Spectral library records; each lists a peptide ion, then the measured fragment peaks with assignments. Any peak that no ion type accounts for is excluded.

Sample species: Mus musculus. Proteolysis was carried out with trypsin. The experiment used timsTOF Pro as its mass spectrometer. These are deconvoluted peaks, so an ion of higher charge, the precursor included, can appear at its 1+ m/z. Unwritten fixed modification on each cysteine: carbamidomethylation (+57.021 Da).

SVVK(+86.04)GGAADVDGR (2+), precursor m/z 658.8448
500.307 1 b4
557.329 1 b5
561.261 1 y5
685.383 1 b7
760.364 2 y8
817.379 20 y9
1031.515 9 y10
1085.550 2 b11
1130.581 15 y11
1316.672 100 precursor
Certainty: 0.90

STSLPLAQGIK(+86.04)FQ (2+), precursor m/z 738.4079
258.110 17 b3-H2O
371.191 40 b4-H2O
389.197 18 b4
599.336 63 b6
670.381 36 b7
798.445 28 b8
806.443 100 y6
877.475 41 y7
968.544 58 b10
990.567 17 y8
1087.613 96 y9
Certainty: 0.90

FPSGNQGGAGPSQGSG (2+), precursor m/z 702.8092
220.092 7 y3
485.210 5 b5-H2O
503.223 9 b5
532.237 7 y6
589.256 46 y7
631.280 24 b6
688.306 13 b7
745.320 25 b8
774.336 13 y10
799.336 6 b9-NH3
816.361 94 b9
873.383 56 b10
902.400 5 y11
970.428 6 b11
1040.455 18 b12-NH3
1057.469 32 b12
1168.512 18 b13-NH3
1185.527 100 b13
1224.528 16 b14-H2O
1242.547 97 b14
1311.562 45 b15-H2O
1404.610 98 precursor
Certainty: 0.98

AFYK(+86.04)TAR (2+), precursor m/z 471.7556
219.114 2 b2
246.154 2 y2
347.205 12 y3
378.201 1 int(YK(+86.04))
543.328 4 y4-H2O
561.335 21 y4
596.309 2 b4
706.393 3 y5-H2O
707.383 1 y5-NH3
724.398 100 y5
871.468 3 y6
942.503 4 precursor
Certainty: 0.90